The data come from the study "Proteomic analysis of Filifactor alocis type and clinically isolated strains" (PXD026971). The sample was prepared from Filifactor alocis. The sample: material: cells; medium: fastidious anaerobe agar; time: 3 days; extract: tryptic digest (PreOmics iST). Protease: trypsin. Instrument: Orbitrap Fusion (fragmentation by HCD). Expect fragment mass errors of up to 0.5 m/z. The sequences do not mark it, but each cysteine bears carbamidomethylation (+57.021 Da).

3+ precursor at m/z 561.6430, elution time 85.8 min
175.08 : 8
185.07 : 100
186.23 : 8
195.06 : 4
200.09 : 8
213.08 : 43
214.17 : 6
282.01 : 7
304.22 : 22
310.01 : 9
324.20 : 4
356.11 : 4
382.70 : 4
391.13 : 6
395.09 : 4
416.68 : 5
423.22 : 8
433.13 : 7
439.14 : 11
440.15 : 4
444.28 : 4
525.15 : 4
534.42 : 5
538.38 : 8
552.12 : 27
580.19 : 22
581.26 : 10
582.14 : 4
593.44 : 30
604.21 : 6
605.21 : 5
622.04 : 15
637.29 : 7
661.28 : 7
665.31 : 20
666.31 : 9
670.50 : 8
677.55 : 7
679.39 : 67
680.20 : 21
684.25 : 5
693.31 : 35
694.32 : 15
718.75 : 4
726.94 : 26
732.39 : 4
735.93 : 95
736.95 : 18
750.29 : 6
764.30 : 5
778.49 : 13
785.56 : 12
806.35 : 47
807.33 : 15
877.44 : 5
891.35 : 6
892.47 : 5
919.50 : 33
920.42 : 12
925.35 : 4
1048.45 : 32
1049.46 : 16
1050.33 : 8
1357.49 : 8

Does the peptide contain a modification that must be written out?
Nope.

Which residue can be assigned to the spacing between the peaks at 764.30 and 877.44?
gap=113.14; residue=leucine or isoleucine (L/I); residue mass=113.08

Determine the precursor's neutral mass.
Neutral mass: 1681.907 Da; formula: (m/z − 1.00728) × 3.

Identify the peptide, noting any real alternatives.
{"LVIDGHEILLFEER": "confident"}

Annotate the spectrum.
m/z 175.08: y1
m/z 304.22: y2
m/z 433.13: y3
m/z 580.19: y4
m/z 693.31: y5
m/z 806.35: y6
m/z 919.50: y7
m/z 1048.45: y8
m/z 593.44: y9²⁺
m/z 622.04: y10²⁺
m/z 1357.49: y11
m/z 679.39: y11²⁺
m/z 735.93: y12²⁺
m/z 785.56: y13²⁺
m/z 213.08: b2
m/z 764.30: b7
m/z 382.70: b7²⁺
m/z 877.44: b8
m/z 439.14: b8²⁺
m/z 552.12: b10²⁺
m/z 726.94: y12-H2O²⁺
m/z 195.06: b2-H2O
m/z 423.22: b4-H2O
m/z 185.07: a2
m/z 581.26: y4+i
m/z 694.32: y5+i
m/z 807.33: y6+i
m/z 920.42: y7+i
m/z 1049.46: y8+i

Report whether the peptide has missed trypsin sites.
No, none.

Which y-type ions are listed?
y1, y2, y3, y4, y5, y6, y7, y8, y9, y10, y11, y12 and y13.